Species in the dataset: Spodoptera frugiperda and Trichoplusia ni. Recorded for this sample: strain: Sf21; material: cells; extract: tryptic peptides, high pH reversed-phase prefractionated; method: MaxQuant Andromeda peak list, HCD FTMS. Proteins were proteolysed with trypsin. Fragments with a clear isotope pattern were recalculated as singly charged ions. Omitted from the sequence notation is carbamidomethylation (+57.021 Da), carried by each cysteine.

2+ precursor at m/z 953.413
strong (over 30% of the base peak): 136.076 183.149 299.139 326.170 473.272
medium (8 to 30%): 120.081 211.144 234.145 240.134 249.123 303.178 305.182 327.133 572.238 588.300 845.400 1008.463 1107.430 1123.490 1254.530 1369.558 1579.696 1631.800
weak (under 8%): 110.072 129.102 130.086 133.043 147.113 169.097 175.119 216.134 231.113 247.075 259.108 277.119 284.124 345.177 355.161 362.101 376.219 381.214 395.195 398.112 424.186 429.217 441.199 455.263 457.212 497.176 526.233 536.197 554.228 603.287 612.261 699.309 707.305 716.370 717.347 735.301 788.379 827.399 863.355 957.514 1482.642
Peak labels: 147.113 = y1, 234.145 = y2, 305.182 = y3, 376.219 = y4, 473.272 = y5, 588.300 = y6, 717.347 = y7, 788.379 = y8, 845.400 = y9, 1008.463 = y10, 1123.490 = y11, 1254.530 = y12, 1369.558 = y13, 1482.642 = y14, 1579.696 = y15, 327.133 = b2, 424.186 = b3, 129.102 = y1-18, 130.086 = y1-17, 216.134 = y2-18, 455.263 = y5-18, 299.139 = a2, 169.097 = int. PA, 183.149 = int. PL-28, 211.144 = int. PL, 240.134 = int. PAA, 247.075 = int. DM, 284.124 = int. DPA, 326.170 = int. PLD, 355.161 = int. DPAA, 362.101 = int. DMD, 457.212 = int. PLDM, 572.238 = int. PLDMD, 735.301 = int. PLDMDY, 136.076 = immonium Y
Assignment: YYPLDMDYGAEDPAASK
Confidence in the match: very strong
Competing matches: none close
Modified residues: none
Formula: C85H120N18O30S
Monoisotopic mass: 1904.8138 Da
Share of listed intensity explained: 80%
Bonds covered: 15 of 16
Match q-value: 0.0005
Neutral mass: 1904.811 Da